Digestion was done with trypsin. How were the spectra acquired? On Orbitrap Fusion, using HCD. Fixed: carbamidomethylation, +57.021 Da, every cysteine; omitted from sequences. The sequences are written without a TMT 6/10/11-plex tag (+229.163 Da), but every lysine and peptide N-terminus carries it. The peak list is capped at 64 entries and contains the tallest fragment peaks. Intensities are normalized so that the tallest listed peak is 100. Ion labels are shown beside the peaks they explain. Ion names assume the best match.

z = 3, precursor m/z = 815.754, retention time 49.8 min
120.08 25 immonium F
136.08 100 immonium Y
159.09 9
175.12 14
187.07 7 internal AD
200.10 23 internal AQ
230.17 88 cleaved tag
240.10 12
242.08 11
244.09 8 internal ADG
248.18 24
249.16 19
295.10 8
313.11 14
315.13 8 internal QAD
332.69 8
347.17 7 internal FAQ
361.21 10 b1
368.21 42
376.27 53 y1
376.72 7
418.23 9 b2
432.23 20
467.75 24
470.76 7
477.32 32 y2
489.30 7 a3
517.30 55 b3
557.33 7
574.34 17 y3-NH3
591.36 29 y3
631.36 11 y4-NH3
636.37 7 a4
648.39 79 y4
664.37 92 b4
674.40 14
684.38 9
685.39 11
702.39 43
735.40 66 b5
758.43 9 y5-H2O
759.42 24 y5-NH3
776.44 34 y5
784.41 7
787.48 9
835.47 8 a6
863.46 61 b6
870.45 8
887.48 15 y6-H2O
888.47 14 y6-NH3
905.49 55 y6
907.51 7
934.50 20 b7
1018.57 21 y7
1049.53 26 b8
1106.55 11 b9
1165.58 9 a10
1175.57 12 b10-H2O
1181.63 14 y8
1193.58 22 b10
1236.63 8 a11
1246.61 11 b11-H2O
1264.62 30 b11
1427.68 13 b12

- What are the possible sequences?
  MGVFAQADGSAYIEQGNTK
Chance of being right: 0.99

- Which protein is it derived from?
  Exosome complex component RRP41 (EXOSC4, Q9NPD3), residues 29 to 47.

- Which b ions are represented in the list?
  b1, b2, b3, b4, b5, b6, b7, b8, b9, b10, b11 and b12.